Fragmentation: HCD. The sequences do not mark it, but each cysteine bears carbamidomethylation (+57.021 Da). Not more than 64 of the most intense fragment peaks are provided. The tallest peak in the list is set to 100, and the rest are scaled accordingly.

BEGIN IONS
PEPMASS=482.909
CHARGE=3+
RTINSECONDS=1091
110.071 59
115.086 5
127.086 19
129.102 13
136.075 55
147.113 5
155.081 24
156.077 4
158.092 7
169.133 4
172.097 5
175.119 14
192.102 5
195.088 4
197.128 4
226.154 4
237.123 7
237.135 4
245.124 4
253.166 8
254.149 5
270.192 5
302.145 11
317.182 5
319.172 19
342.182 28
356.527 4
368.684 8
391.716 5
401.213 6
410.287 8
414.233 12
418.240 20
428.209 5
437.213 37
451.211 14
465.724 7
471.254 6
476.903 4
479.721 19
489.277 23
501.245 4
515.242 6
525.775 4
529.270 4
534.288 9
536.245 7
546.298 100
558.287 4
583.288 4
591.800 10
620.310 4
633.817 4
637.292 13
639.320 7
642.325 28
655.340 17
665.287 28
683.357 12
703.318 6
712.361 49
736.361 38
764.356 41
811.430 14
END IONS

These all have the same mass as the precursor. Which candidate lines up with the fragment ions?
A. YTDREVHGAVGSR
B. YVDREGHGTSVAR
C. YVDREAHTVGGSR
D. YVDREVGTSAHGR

A, namely YTDREVHGAVGSR.

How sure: 0.99
Explained peaks:
- 110.071: Imm-H
- 136.075: Imm-Y
- 158.092: y1-NH3+
- 175.119: y1+
- 195.088: internal-HG
- 237.123: a2+
- 237.135: internal-VH
- 245.124: y2-NH3+
- 302.145: y3-NH3+
- 319.172: y3+
- 342.182: y7++
- 356.527: y10+++
- 391.716: y8++
- 401.213: y4-NH3+
- 418.240: y4+
- 451.211: b7++
- 476.903: p-H2O+++
- 479.721: b8++
- 489.277: y5+
- 515.242: b9++
- 525.775: y10-NH3++
- 529.270: y6-NH3+
- 534.288: y10++
- 536.245: b4+
- 546.298: y6+
- 583.288: y11-NH3++
- 591.800: y11++
- 633.817: y12-NH3++
- 637.292: a5+
- 642.325: y12++
- 665.287: b5+
- 683.357: y7+
- 736.361: a6+
- 764.356: b6+